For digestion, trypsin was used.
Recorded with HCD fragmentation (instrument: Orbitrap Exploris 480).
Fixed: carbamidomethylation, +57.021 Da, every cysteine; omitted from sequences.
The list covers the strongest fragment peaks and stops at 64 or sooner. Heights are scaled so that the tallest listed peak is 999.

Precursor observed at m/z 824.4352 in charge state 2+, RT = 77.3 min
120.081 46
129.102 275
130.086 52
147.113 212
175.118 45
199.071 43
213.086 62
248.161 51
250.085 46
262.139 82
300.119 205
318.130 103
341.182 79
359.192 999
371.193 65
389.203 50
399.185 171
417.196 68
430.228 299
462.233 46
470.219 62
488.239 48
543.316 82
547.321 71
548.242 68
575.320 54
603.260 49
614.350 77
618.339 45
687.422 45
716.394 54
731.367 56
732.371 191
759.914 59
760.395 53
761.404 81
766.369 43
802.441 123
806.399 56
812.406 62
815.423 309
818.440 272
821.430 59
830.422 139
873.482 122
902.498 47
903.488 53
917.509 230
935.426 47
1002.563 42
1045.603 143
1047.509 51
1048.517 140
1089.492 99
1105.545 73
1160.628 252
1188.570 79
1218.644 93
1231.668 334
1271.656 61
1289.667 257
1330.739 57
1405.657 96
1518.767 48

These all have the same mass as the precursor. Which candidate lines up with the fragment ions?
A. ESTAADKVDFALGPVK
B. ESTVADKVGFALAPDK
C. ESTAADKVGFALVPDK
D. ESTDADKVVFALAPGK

Answer: B, ESTVADKVGFALAPDK. How many b and y ions does each candidate match? 5 for A, 22 for B, 8 for C and 5 for D.

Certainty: 99%
Identified fragments: 120.08 is imm F | 129.10 is y1-H2O | 130.09 is y1-NH3 | 147.11 is y1 | 199.07 is b2-H2O | 213.09 is PD internal | 262.14 is y2 | 300.12 is b3-H2O | 318.13 is b3 | 341.18 is y3-H2O | 359.19 is y3 | 389.20 is a4 | 399.19 is b4-H2O | 417.20 is b4 | 430.23 is y4 | 470.22 is b5-H2O | 488.24 is b5 | 543.32 is y5 | 603.26 is b6 | 614.35 is y6 | 716.39 is y14²⁺ | 759.91 is y15²⁺ | 812.41 is b8-H2O | 815.42 is p-H2O²⁺ | 818.44 is y8 | 830.42 is b8 | 917.51 is y9 | 1045.60 is y10 | 1105.55 is b11 | 1160.63 is y11 | 1218.64 is b12 | 1231.67 is y12 | 1271.66 is b13-H2O | 1289.67 is b13 | 1330.74 is y13